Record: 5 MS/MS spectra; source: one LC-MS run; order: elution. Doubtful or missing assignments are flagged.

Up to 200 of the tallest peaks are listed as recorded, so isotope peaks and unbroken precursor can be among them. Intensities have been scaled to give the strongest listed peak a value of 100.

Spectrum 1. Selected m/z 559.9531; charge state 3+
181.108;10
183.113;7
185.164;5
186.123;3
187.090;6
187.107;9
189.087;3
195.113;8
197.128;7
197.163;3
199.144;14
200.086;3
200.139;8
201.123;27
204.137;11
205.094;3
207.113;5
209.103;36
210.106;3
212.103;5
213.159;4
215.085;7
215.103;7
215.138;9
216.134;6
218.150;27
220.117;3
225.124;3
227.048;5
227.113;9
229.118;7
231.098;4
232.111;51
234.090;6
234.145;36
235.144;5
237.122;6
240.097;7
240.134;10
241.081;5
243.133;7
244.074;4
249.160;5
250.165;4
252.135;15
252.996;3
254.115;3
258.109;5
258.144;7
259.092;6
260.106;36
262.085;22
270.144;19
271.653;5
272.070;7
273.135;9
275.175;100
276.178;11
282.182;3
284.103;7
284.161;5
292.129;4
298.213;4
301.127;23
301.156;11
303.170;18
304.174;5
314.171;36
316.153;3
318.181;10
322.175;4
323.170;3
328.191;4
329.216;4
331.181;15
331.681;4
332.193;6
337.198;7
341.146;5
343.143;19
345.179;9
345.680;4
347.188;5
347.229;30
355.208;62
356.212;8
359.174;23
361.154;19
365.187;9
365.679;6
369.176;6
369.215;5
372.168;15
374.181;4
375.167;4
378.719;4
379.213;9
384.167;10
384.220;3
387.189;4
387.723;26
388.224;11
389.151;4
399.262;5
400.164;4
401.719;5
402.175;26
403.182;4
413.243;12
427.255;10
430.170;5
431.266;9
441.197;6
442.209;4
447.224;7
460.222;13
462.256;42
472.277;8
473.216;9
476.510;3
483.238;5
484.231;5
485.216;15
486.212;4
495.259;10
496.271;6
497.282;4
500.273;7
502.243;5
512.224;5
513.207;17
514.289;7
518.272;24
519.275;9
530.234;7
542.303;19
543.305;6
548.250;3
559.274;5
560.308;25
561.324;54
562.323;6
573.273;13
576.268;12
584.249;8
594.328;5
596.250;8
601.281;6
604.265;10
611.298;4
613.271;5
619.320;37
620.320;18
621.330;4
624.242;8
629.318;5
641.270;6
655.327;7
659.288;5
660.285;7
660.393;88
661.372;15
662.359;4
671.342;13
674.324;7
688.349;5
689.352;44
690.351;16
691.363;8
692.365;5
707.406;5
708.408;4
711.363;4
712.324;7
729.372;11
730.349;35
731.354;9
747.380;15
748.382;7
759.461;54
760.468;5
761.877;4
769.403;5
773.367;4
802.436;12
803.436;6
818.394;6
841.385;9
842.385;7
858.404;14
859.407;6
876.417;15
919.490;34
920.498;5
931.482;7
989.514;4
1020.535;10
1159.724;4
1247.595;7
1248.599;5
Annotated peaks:
y2 +AK	218.150
y3 +H	355.208
y4 +Y	518.272
y5 +T	619.320
y6 +Q	747.380
y7 +E	876.417
y8 +L	989.514
y8^2	495.259
y10 +EE	1247.595
y11^2 +K	688.349
b2 +[Delta:H(2)C(2)]-LY	303.170
b3 +K	431.266
b3^2	216.134
b5 +EE	689.352
b5^2	345.179
b6 +L	802.436
b6^2	401.719
b7 +E	931.482
y2-18	200.139
y2-17	201.123
y3-18	337.198
y5-18^2	301.156
y6-18	729.372
y6-17	730.349
y6-18^2	365.187
y6-17^2	365.679
y7-18	858.404
b4-18	542.303
b4-18^2	271.653
b5-18	671.342
a2	275.175
int KEE-18	369.176
int YHA	372.168
int TYH-18	384.167
int KEE	387.189
int TYH	402.175
int TYHA	473.216
int KEEL	500.273
int QTYH	530.234
a2+i	276.178
b2+i	304.174
b5^2+i	345.680
y3+i	356.212
int TYH+i	403.182
y4+i	519.275
b4-18+i	543.305
y5+i	620.320
b5+i	690.351
y6-17+i	731.354
y6+i	748.382
b6+i	803.436
y7-18+i	859.407
y10+i	1248.599
Suggested sequence: [Delta:H(2)C(2)]-LYKEELEQTYHAK (0.85)
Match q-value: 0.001; Source protein: Lamin-B1 (LMNB1, P20700); Protein's organism: Homo sapiens; Measured neutral mass: 1676.837 Da

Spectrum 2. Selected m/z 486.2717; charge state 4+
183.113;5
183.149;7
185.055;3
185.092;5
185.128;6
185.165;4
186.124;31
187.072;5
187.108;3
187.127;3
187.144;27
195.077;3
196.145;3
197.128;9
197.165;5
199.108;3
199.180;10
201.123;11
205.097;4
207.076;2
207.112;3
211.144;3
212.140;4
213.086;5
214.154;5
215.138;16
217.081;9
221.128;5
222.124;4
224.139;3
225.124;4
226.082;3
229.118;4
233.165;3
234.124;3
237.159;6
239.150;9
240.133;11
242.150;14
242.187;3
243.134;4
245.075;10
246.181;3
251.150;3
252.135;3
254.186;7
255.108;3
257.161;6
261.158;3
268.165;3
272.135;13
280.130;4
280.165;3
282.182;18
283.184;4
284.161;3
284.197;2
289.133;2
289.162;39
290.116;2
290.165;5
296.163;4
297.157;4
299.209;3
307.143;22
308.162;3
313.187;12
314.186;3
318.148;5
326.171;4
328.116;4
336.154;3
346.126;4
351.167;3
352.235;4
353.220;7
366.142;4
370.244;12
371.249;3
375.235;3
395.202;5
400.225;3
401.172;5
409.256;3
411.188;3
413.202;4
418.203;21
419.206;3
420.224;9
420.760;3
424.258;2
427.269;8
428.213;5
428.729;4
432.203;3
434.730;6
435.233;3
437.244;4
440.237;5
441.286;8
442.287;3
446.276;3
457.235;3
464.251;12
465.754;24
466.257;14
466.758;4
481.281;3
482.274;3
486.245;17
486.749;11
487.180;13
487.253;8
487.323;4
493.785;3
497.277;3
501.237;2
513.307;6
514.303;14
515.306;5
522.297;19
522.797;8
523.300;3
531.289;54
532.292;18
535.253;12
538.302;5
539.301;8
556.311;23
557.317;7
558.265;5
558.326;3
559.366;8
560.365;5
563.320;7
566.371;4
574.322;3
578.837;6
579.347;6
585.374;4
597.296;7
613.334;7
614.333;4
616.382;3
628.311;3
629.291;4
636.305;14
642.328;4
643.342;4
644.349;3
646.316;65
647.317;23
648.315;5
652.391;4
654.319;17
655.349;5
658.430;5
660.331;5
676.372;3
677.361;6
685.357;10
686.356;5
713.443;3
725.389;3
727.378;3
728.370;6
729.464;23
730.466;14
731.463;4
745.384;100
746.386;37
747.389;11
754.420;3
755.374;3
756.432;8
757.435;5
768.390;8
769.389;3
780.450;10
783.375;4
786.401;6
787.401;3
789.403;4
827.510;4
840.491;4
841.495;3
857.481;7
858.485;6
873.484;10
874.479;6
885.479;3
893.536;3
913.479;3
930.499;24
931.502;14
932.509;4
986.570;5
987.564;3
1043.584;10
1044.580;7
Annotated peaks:
y2 +NR	289.162
y3 +E	418.203
y4 +L	531.289
y5 +D	646.316
y6 +V	745.384
y7 +K[Carbamidomethyl]	930.499
y7^2	465.754
y8 +L	1043.584
y8^2	522.297
y9^2 +L	578.837
b2 +KQ	257.161
b3 +L	370.244
b4 +A	441.286
b5 +D	556.311
b6 +E	685.357
b7 +T	786.401
y2-17	272.135
y5-18	628.311
y5-17	629.291
y6-18	727.378
y7-17	913.479
y7-17^2	457.235
b2-18	239.150
b2-17	240.133
b3-18	352.235
b3-17	353.220
b4-17	424.258
b4-18^2	212.140
b5-18	538.302
b7-18	768.390
b13-17^2	754.420
int LA	185.128
int AD	187.072
int TL-28	187.144
int TL-18	197.128
int DL-28	201.123
int QL-28	214.154
int TL	215.138
int DE-28	217.081
int LE-18	225.124
int DL	229.118
int QL	242.150
int LE	243.134
int DE	245.075
int LK[Carbamidomethyl]	299.209
int QLA	313.187
int DET-18	328.116
int DET	346.126
int QLAD	428.213
int LK[Carbamidomethyl]VD	513.307
y2+i	290.165
b3+i	371.249
y3+i	419.206
b4+i	442.287
y7^2+i	466.257
y7^2+2i	466.758
y8^2+i	522.797
y8^2+2i	523.300
y4+i	532.292
b5+i	557.317
y5+i	647.317
y5+2i	648.315
b6+i	686.356
y6+i	746.386
y6+2i	747.389
b7-18+i	769.389
b7+i	787.401
y7+i	931.502
y7+2i	932.509
y8+i	1044.580
Suggested sequence: KQLADETLLK[Carbamidomethyl]VDLENR (0.75)
Measured neutral mass: 1941.058 Da

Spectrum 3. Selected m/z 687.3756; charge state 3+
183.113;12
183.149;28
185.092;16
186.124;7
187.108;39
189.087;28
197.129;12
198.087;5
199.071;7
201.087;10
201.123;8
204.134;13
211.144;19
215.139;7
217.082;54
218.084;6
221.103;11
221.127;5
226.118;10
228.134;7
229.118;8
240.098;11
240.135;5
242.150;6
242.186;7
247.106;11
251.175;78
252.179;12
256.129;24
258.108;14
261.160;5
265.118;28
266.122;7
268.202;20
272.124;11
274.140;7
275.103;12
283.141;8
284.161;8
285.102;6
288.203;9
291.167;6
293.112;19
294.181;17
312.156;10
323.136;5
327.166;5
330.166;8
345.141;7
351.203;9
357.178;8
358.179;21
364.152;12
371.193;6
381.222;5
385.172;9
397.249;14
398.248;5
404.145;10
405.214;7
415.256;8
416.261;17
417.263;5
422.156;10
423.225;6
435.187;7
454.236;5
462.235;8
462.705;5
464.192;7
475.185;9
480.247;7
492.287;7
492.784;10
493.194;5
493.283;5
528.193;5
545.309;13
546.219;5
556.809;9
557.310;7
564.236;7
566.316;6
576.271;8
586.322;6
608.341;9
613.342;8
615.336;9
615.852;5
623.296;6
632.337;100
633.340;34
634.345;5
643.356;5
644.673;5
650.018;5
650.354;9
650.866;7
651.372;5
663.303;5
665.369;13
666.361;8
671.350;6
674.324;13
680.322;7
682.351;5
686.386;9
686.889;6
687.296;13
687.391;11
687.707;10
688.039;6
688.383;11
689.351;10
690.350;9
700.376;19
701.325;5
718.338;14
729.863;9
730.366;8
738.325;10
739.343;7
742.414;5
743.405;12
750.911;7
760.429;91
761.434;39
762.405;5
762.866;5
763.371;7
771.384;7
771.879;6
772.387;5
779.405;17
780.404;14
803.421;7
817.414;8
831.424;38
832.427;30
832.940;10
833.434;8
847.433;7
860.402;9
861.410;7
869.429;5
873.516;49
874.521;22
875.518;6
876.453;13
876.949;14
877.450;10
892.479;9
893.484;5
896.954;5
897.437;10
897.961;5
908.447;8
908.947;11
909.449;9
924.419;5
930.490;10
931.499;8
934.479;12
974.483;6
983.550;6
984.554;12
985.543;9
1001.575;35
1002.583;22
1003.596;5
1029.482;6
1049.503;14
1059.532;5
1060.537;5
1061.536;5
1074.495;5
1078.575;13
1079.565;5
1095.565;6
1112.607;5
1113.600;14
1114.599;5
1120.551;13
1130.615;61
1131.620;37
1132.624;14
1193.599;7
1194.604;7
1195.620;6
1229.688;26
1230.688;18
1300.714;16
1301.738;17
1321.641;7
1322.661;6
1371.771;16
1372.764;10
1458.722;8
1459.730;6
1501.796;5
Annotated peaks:
y2 +IR	288.203
y3 +Q	416.261
y4 +E	545.309
y5 +S	632.337
y6 +K	760.429
y7 +L	873.516
y8 +Q	1001.575
y9 +E	1130.615
y10 +V	1229.688
y11 +A	1300.714
y11^2	650.866
y12 +A	1371.771
y13^2 +E	750.911
y15^2 +EY	896.954
b2 +[Delta:H(2)C(2)]-LK	268.202
b3 +E	397.249
b5 +YE	689.351
b7 +AA	831.424
b8 +V	930.490
b9 +E	1059.532
y3-18	398.248
y6-18	742.414
y6-17	743.405
y8-17	984.554
y8-18^2	492.287
y9-18	1112.607
y9-17	1113.600
y9-18^2	556.809
b2-17	251.175
int SE-28	189.087
int SE-18	199.071
int EA	201.087
int VE-28	201.123
int SE	217.082
int VE	229.118
int EQ-18	240.098
int QL	242.150
int LK	242.186
int EQ	258.108
int EY-28	265.118
int EAA	272.124
int EY-18	275.103
int EY	293.112
int SEQ	345.141
int VEQ	357.178
int YEA	364.152
int EQL	371.193
int EYE-18	404.145
int EYE	422.156
int YEAA	435.187
int EYEA	493.194
int SE+i	218.084
b2-17+i	252.179
int EY-28+i	266.122
y3+i	417.263
y9-18^2+i	557.310
y5+i	633.340
y5+2i	634.345
y11^2+i	651.372
y6+i	761.434
b7+i	832.427
b7+2i	833.434
y7+i	874.521
y7+2i	875.518
b8+i	931.499
y8+i	1002.583
b9+i	1060.537
b9+2i	1061.536
y9-17+i	1114.599
y9+i	1131.620
y9+2i	1132.624
y10+i	1230.688
y12+i	1372.764
Suggested sequence: [Delta:H(2)C(2)]-LKEYEAAVEQLKSEQIR (0.85)
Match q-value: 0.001; Measured neutral mass: 2059.105 Da

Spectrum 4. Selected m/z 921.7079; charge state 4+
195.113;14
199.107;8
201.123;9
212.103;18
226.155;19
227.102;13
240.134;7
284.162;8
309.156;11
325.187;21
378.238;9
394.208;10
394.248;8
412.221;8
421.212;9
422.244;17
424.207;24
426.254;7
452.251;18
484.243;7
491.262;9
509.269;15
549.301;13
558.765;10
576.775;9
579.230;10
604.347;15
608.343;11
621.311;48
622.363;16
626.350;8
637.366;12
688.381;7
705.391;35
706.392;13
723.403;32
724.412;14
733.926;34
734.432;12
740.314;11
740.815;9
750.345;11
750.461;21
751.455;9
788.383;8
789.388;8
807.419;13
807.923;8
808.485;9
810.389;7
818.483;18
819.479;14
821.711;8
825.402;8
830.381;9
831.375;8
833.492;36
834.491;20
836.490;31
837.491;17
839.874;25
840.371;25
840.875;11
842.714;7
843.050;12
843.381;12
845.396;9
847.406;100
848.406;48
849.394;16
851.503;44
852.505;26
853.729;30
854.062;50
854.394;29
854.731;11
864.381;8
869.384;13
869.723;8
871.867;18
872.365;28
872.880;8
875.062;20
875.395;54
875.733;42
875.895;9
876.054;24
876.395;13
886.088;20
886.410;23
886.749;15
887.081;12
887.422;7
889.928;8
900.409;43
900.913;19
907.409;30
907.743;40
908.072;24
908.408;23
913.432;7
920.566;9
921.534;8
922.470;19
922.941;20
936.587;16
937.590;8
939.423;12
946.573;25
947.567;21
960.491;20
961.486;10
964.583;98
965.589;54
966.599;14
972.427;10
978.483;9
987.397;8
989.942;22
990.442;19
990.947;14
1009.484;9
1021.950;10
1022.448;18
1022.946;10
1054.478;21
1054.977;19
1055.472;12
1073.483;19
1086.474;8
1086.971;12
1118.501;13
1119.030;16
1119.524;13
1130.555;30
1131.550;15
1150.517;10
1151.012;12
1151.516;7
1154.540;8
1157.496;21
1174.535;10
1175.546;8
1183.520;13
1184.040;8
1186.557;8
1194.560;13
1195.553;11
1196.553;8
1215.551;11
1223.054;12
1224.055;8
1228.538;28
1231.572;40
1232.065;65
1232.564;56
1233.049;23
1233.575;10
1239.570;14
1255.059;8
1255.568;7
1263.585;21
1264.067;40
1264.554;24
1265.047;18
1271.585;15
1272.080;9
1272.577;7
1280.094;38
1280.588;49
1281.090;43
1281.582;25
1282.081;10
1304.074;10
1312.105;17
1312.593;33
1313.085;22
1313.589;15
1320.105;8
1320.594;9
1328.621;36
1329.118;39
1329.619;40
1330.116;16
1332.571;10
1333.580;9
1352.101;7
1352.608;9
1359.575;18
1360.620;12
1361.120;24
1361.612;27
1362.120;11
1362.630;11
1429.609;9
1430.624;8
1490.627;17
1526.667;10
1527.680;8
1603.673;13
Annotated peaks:
y5	621.311
y6 +E	750.345
y7 +P	847.406
y7^2	424.207
y8 +L	960.491
y10 +SM[Oxidation]	1194.560
y15^2	871.867
y18^2 +TQA	1021.950
y19^2 +E	1086.474
y20^2 +K	1150.517
y22^3 +PE	842.714
y23^2 +P	1312.105
y23^3	875.062
y24^2 +P	1360.620
b2 +KP	226.155
b6	637.366
b7 +I	750.461
b8 +T	851.503
b8^2	426.254
b9 +I	964.583
y7-17	830.381
y10-64	1130.555
y15-64^2	839.874
y18-64^2	989.942
y22-17^2	1255.059
y23-64^2	1280.094
y24-64^2	1328.621
y24-17^2	1352.101
b8-18	833.492
b9-18	946.573
a9	936.587
int PPN	309.156
int PNL	325.187
int PNLS	412.221
int PPPE	421.212
int PPEK	452.251
int PEKE	484.243
int PPNLS	509.269
int PPPEK	549.301
int PNLSIT	626.350
b8-18+i	834.491
y15-64^2+i	840.371
y15-64^2+2i	840.875
y22^3+i	843.050
y22^3+2i	843.381
y7+i	848.406
b8+i	852.505
y15^2+i	872.365
y23^3+i	875.395
y23^3+2i	875.733
a9+i	937.590
y8+i	961.486
b9+i	965.589
b9+2i	966.599
y18-64^2+i	990.442
y18-64^2+2i	990.947
y18^2+i	1022.448
y18^2+2i	1022.946
y19^2+i	1086.971
y10-64+i	1131.550
y20^2+i	1151.012
y20^2+2i	1151.516
y10+i	1195.553
y10+2i	1196.553
y22-17^2+i	1255.568
y23-64^2+i	1280.588
y23-64^2+2i	1281.090
y23-64^2+3i	1281.582
y24-64^2+i	1329.118
y24-64^2+2i	1329.619
y24-64^2+3i	1330.116
y24-17^2+i	1352.608
y24^2+i	1361.120
y24^2+2i	1361.612
y24^2+3i	1362.120
Suggested sequence: KPPNLSITIPPPEKETQAPGEQDSM[Oxidation]LPEGFQNR with a sodium ion in place of a proton (+21.982 Da) (unlocalised) (0.90)
Source protein: Inactive rhomboid protein 2 (RHBDF2, Q6PJF5); Protein's organism: Homo sapiens; Measured neutral mass: 3682.802 Da

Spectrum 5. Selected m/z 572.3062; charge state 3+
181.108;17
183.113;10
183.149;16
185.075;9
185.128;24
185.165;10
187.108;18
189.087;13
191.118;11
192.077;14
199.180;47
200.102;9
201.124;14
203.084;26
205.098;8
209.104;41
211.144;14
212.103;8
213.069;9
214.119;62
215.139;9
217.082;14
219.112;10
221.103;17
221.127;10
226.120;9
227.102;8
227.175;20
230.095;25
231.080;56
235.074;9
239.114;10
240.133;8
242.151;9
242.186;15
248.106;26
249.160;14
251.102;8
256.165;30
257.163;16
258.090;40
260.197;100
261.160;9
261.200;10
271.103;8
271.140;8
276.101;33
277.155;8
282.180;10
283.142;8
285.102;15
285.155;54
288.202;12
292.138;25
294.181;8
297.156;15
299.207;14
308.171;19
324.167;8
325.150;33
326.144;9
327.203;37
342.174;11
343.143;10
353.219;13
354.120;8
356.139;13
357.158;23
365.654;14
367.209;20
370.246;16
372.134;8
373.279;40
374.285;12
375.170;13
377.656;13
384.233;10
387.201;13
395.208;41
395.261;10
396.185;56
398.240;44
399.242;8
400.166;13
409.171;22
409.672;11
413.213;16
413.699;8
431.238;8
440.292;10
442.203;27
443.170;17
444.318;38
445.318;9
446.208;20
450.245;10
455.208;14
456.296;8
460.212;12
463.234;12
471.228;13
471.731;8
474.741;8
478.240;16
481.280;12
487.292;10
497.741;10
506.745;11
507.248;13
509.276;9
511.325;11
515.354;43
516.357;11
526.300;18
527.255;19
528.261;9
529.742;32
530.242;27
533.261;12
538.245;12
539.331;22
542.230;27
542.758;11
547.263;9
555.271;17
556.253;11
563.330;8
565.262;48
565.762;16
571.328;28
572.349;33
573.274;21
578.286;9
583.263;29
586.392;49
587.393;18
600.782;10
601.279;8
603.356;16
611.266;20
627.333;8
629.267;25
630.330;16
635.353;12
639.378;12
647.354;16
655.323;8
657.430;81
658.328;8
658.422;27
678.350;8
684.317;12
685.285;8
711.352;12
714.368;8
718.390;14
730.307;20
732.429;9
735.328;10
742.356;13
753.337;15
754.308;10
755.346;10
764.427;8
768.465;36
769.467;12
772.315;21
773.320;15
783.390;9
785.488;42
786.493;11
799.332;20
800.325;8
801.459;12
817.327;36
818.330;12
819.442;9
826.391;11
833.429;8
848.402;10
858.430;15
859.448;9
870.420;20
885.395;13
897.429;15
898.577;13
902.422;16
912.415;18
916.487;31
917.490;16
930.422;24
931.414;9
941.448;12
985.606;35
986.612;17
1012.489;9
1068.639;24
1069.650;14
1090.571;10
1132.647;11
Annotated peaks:
y2 +LK	260.197
y3 +L	373.279
y4 +A	444.318
y5 +A	515.354
y6 +A	586.392
y7 +A	657.430
y8 +Q	785.488
y9 +L	898.577
y10 +S	985.606
y11 +M[Oxidation]	1132.647
y12^2 +H	635.353
b2 +M[Carbamidomethyl]S	276.101
b3 +V	375.170
b4 +A	446.208
b5 +H	583.263
b5^2	292.138
b6 +M[Oxidation]	730.307
b6^2	365.654
b7 +S	817.327
b7^2	409.171
b8 +L	930.422
b9^2 +Q	529.742
b10^2 +A	565.262
b11^2 +A	600.782
y2-18	242.186
y8-17	768.465
y11-64	1068.639
y12-64^2	603.356
b2-18	258.090
b3-18	357.158
b7-64	753.337
b7-18^2	400.166
b8-18	912.415
b10-18^2	556.253
a2	248.106
a5	555.271
a8	902.422
int AAA	214.119
int AAL	256.165
int QAA	271.140
int AAAA	285.155
int VAH	308.171
int AAAL	327.203
int AHM[Oxidation]	356.139
int HM[Oxidation]S	372.134
int AHM[Oxidation]S	443.170
int VAHM[Oxidation]	455.208
y2+i	261.200
y3+i	374.285
b7^2+i	409.672
y4+i	445.318
y5+i	516.357
b9^2+i	530.242
b10^2+i	565.762
y6+i	587.393
b11^2+i	601.279
y8-17+i	769.467
y8+i	786.493
b7+i	818.330
y10+i	986.612
y11-64+i	1069.650
Suggested sequence: M[Carbamidomethyl]SVAHM[Oxidation]SLQAAAALLK (0.60) or [Carbamidomethyl]-MSVAHM[Oxidation]SLQAAAALLK (0.10)
Measured neutral mass: 1713.897 Da

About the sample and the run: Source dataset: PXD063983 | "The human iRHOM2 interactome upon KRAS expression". The sample analysed here came from Homo sapiens. Conditions of this sample: material: cells (anti-HA immunoprecipitate); genotype: HA-iRhom2 wild type; treatment: KRAS G12V expression; medium: DMEM high glucose with 10% FBS; extract: anti-HA pull-down, on-bead tryptic digest. The proteins underwent trypsin digestion. How were the spectra acquired? On Q Exactive, using HCD.